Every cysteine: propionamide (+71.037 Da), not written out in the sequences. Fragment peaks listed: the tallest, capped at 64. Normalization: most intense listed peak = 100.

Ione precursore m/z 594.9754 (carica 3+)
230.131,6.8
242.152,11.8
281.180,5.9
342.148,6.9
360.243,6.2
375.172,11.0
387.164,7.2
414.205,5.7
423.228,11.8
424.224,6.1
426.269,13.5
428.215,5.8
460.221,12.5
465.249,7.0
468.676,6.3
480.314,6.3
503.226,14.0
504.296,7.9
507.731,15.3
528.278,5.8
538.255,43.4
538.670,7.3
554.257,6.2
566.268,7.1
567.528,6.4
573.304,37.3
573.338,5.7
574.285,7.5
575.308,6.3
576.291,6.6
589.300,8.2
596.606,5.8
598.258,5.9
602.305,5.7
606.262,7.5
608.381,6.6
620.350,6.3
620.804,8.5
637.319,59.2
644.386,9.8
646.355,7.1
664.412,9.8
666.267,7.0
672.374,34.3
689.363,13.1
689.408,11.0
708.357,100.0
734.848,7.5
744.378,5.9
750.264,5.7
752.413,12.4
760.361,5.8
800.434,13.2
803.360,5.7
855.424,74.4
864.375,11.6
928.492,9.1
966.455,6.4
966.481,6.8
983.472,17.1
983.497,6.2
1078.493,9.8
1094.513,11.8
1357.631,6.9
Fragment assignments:
- y3, 423.228
- y4, 538.255
- y5, 637.319
- y6, 708.357
- y7, 855.424
- y7^2+, 428.215
- y8, 983.472
- y11, 1357.631
- b4, 426.269
- b5, 573.304
- b6, 672.374
- b7, 800.434
- b8, 928.492
- y8-NH3, 966.455
- y9-NH3, 1094.513
- y12-NH3^2+, 734.848
- p-NH3^3+, 589.300
- int LQ, 242.152
- int QM(+15.99)V, 375.172
- int QM(+15.99)VQ, 503.226
First choice: ALLQM(+15.99)VQQFAVDFEK - very strong, 99%
Modifications: oxidation on M5 | Elemental formula: C81H127N19O24S | Theoretical neutral mass: 1781.9022 Da | Error: +1.2 ppm | Explained intensity: 60% | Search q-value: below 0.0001 | Precursor neutral mass: 1781.904 Da

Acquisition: The biological material was derived from Homo sapiens. Conditions of this sample: material: cerebral cortex; clinical group: chronic traumatic encephalopathy; extract: sarkosyl-insoluble fraction. enzyme=trypsin. Instrument used: timsTOF Pro.